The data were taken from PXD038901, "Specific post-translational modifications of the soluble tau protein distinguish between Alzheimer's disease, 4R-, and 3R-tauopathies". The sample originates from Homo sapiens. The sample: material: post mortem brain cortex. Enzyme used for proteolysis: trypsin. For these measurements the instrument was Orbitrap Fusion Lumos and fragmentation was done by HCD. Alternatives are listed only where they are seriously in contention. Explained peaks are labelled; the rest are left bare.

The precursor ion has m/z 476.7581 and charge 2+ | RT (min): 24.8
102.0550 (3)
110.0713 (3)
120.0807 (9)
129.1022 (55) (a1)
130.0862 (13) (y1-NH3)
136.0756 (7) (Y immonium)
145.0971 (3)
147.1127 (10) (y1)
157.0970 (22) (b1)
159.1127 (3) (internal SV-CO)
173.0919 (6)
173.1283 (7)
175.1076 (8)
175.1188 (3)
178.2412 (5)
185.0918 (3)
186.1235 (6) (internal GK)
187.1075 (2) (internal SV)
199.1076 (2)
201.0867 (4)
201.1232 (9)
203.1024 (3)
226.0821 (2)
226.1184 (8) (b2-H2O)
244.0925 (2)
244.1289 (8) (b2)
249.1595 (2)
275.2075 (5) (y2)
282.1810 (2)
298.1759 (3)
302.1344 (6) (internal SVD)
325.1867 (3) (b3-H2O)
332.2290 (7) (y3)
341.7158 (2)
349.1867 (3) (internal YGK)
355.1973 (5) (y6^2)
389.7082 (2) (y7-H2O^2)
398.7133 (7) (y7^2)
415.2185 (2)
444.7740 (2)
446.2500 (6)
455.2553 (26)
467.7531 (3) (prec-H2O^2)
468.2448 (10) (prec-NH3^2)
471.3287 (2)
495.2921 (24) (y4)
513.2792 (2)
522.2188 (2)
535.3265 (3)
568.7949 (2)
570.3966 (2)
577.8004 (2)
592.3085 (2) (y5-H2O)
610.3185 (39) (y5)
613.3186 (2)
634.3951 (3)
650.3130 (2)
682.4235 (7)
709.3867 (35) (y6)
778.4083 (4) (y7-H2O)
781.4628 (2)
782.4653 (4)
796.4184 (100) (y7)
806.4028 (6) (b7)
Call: [Carbamyl]-LSVDYGKK, probability 0.80; alternatively anything else, probability 0.20